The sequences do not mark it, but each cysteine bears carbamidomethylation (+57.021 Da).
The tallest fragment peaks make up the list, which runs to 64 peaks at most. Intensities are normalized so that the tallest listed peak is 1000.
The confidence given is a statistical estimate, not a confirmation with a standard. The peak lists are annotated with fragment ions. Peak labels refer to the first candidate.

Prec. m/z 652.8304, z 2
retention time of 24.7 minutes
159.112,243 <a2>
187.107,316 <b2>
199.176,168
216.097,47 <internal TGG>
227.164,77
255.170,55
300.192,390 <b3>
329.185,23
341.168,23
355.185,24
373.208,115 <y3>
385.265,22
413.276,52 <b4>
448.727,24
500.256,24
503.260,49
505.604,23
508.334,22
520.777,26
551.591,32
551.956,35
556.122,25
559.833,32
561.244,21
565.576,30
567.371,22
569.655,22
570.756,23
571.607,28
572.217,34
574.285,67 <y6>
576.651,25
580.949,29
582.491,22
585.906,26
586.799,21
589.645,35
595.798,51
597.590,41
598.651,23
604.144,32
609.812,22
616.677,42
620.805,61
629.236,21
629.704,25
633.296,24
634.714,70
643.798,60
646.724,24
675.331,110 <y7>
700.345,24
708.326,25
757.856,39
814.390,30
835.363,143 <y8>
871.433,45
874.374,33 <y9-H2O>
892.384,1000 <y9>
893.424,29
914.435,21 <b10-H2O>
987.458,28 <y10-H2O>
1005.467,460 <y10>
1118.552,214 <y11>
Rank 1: SVIIGCTGGSPEK (confidence 99%)
Calculated monoisotopic mass: 1303.6442 Da | Precursor error: +1.6 ppm | Intensity explained: 65% | Bond coverage: 7 of 12 | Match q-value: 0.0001 | Precursor neutral mass: 1303.646 Da | Residues the ladder does not order: S1-V2, G8-S10, P11-K13

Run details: The biological source of the sample is Toxoplasma gondii ME49. Sample details: extract: streptavidin enrichment of biotinylated proteins, in-gel tryptic digest. The proteins underwent trypsin digestion.